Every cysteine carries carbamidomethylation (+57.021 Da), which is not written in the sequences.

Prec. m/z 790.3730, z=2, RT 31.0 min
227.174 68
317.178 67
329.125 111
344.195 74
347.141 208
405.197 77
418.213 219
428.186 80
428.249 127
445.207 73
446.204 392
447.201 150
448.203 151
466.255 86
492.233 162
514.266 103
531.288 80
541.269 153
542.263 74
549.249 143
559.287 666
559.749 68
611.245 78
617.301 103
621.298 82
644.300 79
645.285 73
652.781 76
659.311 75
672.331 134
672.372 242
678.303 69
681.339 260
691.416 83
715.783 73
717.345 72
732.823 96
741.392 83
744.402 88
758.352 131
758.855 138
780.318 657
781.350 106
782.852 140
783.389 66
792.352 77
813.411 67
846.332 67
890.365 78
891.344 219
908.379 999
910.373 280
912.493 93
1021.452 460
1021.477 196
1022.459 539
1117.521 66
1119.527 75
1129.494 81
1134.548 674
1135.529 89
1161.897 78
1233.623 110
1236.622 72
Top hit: MSQVLIQCAGSEEK
Assignment confidence: 99%
Mods: only the fixed ones
Elemental formula: C64H110N18O24S2
Theoretical neutral mass: 1578.7382 Da
Share of listed intensity explained: 64%
Backbone bonds with an ion: 9 of 13
Measured neutral mass: 1578.731 Da
Residues whose order the peaks leave open: M1-S2, C8-A9, E12-K14
Peak identities: 227.174 -> LI internal, 329.125 -> b3-H2O+, 347.141 -> b3+, 405.197 -> y3+, 418.213 -> a4+, 428.249 -> SQVL internal, 446.204 -> b4+, 492.233 -> y4+, 542.263 -> b5-NH3+, 549.249 -> y5+, 559.287 -> b5+, 617.301 -> y11++, 672.331 -> y12-H2O++, 672.372 -> b6+, 681.339 -> y12++, 780.318 -> y7+, 890.365 -> y8-H2O+, 891.344 -> y8-NH3+, 908.379 -> y8+, 1021.452 -> y9+, 1022.459 -> y9+ isotope, 1117.521 -> y10-NH3+, 1134.548 -> y10+, 1233.623 -> y11+

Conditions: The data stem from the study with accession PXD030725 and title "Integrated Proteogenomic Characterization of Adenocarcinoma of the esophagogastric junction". In terms of species, the sample is from Homo sapiens. Sample details: material: esophagogastric junction tissue. The peptides come from proteins digested with trypsin. What were the spectra measured on? autoflex.